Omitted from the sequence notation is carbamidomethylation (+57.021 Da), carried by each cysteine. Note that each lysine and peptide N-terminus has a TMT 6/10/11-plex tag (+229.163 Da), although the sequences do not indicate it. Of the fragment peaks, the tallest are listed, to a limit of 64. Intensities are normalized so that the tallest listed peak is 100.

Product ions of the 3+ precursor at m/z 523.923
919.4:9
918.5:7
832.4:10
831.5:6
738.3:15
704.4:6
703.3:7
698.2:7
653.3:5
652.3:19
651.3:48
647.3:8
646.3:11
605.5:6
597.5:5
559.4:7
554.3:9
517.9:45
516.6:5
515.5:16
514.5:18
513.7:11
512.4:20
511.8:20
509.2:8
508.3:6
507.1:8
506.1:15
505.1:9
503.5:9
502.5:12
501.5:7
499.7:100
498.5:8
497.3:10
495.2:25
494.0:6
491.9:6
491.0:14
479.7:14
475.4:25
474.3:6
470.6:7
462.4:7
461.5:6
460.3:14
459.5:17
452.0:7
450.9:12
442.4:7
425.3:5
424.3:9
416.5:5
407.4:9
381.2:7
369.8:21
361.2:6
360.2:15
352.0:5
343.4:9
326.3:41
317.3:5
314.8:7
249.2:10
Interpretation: QGSGSGQ[Deamidated]SPGHGQR [medium] / Q[Deamidated]GSGSGQSPGHGQR [very low]
Too few site-determining ions to place the modification firmly.
Source protein: Hornerin (HRNR, Q86YZ3); Organism: Homo sapiens
Annotation (best match):
360.2	y_3
497.3	y_4
249.2	y_4^2+
554.3	y_5
651.3	y_6
326.3	y_6^2+
738.3	y_7
369.8	y_7^2+
506.1	y_10^2+
559.4	b_4
646.3	b_5
703.3	b_6
832.4	b_7
919.4	b_8
499.7	b_9-18^2+
474.3	a_3
517.9	precursor-18^3+
652.3	y_6 iso1

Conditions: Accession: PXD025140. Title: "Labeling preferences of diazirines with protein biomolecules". Taxon: Homo sapiens. Conditions of this sample: strain: SK-N-SH; material: cells; extract: streptavidin enrichment of probe-labelled proteins, tryptic peptides; fraction: fraction 1. The digestion used trypsin. Spectra were recorded on Orbitrap Fusion using CID fragmentation. Low-resolution MS/MS; allow 0.5 m/z on fragment masses.